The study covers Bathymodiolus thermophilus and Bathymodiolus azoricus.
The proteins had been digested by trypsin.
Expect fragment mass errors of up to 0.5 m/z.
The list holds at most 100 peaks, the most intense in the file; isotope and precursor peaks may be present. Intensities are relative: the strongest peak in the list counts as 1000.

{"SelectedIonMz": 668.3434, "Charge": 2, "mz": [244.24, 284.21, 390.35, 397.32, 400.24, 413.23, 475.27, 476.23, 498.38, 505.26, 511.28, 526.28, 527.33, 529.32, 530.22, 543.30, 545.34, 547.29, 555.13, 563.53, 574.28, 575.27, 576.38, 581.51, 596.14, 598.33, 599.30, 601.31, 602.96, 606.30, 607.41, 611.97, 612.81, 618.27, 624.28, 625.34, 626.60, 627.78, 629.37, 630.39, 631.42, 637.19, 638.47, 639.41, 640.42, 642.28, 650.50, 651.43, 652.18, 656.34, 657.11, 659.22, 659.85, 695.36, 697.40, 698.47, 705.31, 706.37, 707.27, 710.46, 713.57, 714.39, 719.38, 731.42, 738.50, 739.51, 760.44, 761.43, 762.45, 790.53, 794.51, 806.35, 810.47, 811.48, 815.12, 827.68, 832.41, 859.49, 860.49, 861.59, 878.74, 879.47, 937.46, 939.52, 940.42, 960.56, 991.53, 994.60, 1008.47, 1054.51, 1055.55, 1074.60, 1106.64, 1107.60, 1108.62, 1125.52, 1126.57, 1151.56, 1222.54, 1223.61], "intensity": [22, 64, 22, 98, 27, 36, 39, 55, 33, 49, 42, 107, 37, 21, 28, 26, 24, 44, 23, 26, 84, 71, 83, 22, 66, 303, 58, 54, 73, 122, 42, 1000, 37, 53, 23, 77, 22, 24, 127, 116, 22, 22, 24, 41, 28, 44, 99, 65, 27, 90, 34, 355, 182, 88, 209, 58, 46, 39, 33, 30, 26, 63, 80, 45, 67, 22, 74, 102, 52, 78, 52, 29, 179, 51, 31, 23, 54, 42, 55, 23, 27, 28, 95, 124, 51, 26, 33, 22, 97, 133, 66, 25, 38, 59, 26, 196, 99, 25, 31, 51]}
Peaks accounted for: y4 (511.28) | y5 (598.33) | y6 (697.40) | y7 (810.47) | y9 (1054.51) | y10 (1125.52) | y11 (1222.54) | y11++ (611.97) | b5 (526.28) | b6 (639.41) | b7 (738.50) | y10-H2O (1107.60) | a5 (498.38) | a7 (710.46) | a10 (1074.60) | y3 or b4 (397.32) | y8 or b9 (939.52) | precursor-H2O++ (659.22) | b5 M+1 (527.33) | y5 M+1 (599.30) | y6 M+1 (698.47) | b7 M+1 (739.51) | y7 M+1 (811.48) | y9 M+1 (1055.55) | y10 M+1 (1126.57)
Potential peptides:
1. LPADELVSNYSK | confident
Chemical formula: C59H94N14O21
Calculated monoisotopic mass: 1334.6718 Da
Share of listed intensity explained: 47%
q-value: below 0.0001
Stretches of unproven order: D4-E5, N9-K12